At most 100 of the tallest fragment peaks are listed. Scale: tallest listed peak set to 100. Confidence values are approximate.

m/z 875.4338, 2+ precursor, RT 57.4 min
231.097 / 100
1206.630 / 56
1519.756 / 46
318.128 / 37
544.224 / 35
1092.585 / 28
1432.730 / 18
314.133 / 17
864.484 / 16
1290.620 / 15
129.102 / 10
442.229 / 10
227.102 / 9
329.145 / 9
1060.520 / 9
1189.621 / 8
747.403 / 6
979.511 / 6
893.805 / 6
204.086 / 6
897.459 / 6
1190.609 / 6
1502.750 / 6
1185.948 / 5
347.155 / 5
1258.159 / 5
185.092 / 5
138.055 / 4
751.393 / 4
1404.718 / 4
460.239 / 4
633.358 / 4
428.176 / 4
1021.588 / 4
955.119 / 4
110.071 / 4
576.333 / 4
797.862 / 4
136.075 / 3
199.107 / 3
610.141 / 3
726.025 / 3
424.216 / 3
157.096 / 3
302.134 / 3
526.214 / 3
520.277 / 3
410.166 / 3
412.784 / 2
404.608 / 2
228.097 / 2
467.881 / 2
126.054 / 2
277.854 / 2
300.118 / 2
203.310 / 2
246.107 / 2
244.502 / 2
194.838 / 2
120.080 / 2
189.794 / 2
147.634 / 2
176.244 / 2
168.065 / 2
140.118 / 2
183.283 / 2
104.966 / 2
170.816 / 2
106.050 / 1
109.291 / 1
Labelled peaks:
ion	m/z
y2 +PD	231.097
y3 +S	318.128
y5 +PE	544.224
y11	1290.620
b3 +SSA	246.107
b4 +T	347.155
b5 +I	460.239
b7 +YK	751.393
b8 +I	864.484
b9 +D	979.511
b10 +I	1092.585
b11 +N	1206.630
b13 +PE	1432.730
b14 +S	1519.756
y3-H2O	300.118
y5-H2O	526.214
b3-H2O	228.097
b4-H2O	329.145
b5-H2O	442.229
internal SP-CO	157.096
internal SP	185.092
internal PE-CO	199.107
internal PE	227.102
internal PES	314.133
internal NPES	428.176
internal YKID	520.277
immonium Y	136.075
Putative IDs:
  SSATIYKIDINPESPD: 99%
Mods: none
Chemical formula: C76H120N18O29
Calculated monoisotopic mass: 1748.8469 Da
Precursor mass error: +3.5 ppm
Matched intensity: 74%
Cleavages seen: 10 of 15
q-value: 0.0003
Protein match: Fatty acid synthase (FASN, Q71SP7)
Location: 857-872
Protein's organism: Bos taurus
Measured neutral mass: 1748.853 Da
Residues whose order the peaks leave open: S1-A3, Y6-K7, P12-E13, P15-D16

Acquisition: The sample analysed here came from Bos taurus. Immunopeptidomics of Theileria parva-infected bovine lymphocyte cell lines with defined BoLA genotypes, to identify parasite peptides presented by BoLA-I and BoLA-DR as candidate T-cell antigens. These runs hold BoLA-DR (ILA-21) eluted peptides from individual cell lines, split into pooled odd and even HPLC fractions. Take into account that no protease digestion was applied to these peptides.